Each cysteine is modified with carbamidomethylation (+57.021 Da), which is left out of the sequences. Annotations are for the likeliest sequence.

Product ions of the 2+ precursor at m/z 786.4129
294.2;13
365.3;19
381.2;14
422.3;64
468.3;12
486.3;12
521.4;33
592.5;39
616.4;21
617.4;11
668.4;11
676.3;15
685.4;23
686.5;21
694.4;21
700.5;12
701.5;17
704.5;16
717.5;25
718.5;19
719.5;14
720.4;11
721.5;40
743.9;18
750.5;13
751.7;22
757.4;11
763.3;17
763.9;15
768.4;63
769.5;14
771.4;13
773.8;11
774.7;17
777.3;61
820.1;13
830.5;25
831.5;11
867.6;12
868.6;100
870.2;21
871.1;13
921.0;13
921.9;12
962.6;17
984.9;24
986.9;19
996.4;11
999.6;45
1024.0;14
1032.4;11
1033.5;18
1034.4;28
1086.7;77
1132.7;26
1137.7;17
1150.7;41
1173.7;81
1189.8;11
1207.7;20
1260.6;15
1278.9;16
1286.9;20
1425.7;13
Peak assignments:
- y2, 294.2
- y3, 365.3
- y4, 422.3
- y5, 521.4
- y6, 592.5
- y7, 721.5
- y8, 868.6
- y9, 999.6
- y10, 1086.7
- y11, 1173.7
- y13++, 694.4
- b5, 486.3
- b7, 704.5
- b11, 1150.7
- b12, 1207.7
- b14, 1425.7
- b5-H2O, 468.3
- b9-H2O, 962.6
- b11-H2O, 1132.7
- b12-H2O, 1189.8
- b13-H2O, 1260.6
- parent-H2O++, 777.3
Likeliest peptide: ALTLSSMFEAVGAFK 99%
Molecular formula: C72H114N16O21S | Monoisotopic mass: 1570.8065 Da | Intensity explained: 52% | Bond coverage: 12 of 14 | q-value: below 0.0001 | From protein: Dihydroxy-acid dehydratase (ilvD, A6QIQ0) | Protein's organism: Staphylococcus aureus | Neutral mass: 1570.811 Da | Residues whose order the peaks leave open: A1-L2, T3-L4

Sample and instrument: Taxon: Staphylococcus aureus subsp. aureus str. Newman. Recorded for this sample: strain: Newman; material: cells; medium: chemically defined medium without methionine; treatment: methionine addition after methionine deprivation; dose: 10 mM methionine; time: 60 min after methionine addition; method: Orbitrap Elite, label-free. Digestion was done with trypsin. Precursor fragmentation: CID. Fragment tolerance: 0.5 m/z.